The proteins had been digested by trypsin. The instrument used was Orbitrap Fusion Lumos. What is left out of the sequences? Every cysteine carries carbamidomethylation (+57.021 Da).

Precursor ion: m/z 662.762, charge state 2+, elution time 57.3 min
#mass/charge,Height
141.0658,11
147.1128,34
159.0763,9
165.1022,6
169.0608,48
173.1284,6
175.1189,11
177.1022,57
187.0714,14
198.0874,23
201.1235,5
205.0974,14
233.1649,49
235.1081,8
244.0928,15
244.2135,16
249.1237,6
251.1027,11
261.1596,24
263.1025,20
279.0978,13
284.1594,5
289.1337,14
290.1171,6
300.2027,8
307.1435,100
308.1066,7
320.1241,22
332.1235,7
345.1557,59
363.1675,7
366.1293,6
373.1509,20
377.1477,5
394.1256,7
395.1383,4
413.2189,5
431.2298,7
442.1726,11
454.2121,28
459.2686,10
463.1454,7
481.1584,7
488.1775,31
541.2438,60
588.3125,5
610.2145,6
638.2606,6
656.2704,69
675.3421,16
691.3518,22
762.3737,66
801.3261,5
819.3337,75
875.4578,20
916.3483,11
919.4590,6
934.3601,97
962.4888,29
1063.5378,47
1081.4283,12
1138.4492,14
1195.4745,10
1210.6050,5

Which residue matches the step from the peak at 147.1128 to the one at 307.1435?
The match is cysteine (C) with carbamidomethylation: gap 160.0307, residue mass 160.0306.

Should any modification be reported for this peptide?
The answer is no.

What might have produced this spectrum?
EGGFDYDSFCK (confidence 99%)

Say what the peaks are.
y2 (307.1435), y7 (934.3601), y6 (819.3337), y5 (656.2704), y4 (541.2438), internal GF-CO (177.1022), b2-H2O (169.0608), y1 (147.1128), b5-H2O (488.1775), y3 (454.2121), y5-NH3++ (320.1241), internal FD (263.1025), b4-H2O (373.1509), b3 (244.0928), y9 (1138.4492), y2-H2O (289.1337), internal GF (205.0974), b2 (187.0714), internal DY (279.0978), y8 (1081.4283), internal DY-CO (251.1027), y7-H2O (916.3483), y10 (1195.4745), a2 (159.0763), internal SF (235.1081), internal FC (308.1066), internal DYD (394.1256), internal DYDS (481.1584), y2-NH3 (290.1171), internal YDS (366.1293), y5-H2O (638.2606), y6-H2O (801.3261), internal GGFD (377.1477), internal SFC (395.1383)
Probable second peptide in the scan: LFTSISSEGLNR/2 at m/z 662.35, with y1 (175.1189), b2 (261.1596), y4 (459.2686), y5 (588.3125), y6 (675.3421), y7 (762.3737), y8 (875.4578), y9 (962.4888), y10 (1063.5378), y11 (1210.6050)